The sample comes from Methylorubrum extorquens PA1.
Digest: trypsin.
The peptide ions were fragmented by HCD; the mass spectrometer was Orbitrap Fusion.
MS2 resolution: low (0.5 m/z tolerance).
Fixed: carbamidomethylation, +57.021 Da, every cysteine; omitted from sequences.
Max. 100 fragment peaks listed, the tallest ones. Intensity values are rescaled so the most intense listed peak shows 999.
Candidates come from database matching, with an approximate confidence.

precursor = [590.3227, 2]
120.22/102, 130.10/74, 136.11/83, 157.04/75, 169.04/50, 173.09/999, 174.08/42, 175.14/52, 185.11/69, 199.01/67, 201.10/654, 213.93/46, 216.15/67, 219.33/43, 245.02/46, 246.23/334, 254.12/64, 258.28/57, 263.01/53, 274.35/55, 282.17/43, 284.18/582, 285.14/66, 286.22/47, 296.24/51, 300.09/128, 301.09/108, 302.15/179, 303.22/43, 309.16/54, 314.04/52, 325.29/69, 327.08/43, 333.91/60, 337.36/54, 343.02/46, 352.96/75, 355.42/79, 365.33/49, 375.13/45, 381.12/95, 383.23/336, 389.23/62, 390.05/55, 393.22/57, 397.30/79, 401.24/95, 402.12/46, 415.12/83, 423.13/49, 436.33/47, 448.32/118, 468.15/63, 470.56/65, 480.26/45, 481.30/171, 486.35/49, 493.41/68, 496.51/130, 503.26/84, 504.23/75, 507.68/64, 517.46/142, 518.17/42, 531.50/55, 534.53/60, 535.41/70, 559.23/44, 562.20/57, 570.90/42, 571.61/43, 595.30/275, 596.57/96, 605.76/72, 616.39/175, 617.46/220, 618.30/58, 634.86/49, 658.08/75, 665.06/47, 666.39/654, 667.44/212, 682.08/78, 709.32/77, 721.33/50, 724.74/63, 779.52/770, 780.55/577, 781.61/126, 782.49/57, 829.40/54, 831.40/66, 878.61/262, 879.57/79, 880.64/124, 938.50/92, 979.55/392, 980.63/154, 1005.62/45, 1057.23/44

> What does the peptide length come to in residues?
Its length is 11 residues.

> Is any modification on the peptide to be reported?
No, nothing to report.

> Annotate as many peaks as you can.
[(175.14, "y1 +R"), (246.23, "y2 +A"), (448.32, "y4 +SD"), (595.30, "y5 +F"), (666.39, "y6 +A"), (779.52, "y7 +L"), (878.61, "y8 +V"), (979.55, "y9 +T"), (201.10, "b2 +TV"), (302.15, "b3 +T"), (401.24, "b4 +V"), (1005.62, "b10"), (481.30, "y9-H2O^2"), (284.18, "b3-H2O"), (383.23, "b4-H2O"), (173.09, "a2"), (486.35, "a5"), (120.22, "immonium F"), (667.44, "y6 isotope"), (879.57, "y8 isotope"), (980.63, "y9 isotope")]

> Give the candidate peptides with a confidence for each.
- TVTVLAFSDAR | confident

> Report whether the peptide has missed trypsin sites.
None were missed.

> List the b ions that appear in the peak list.
b2, b3, b4 and b10.

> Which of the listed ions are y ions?
y1, y2, y4, y5, y6, y7, y8 and y9.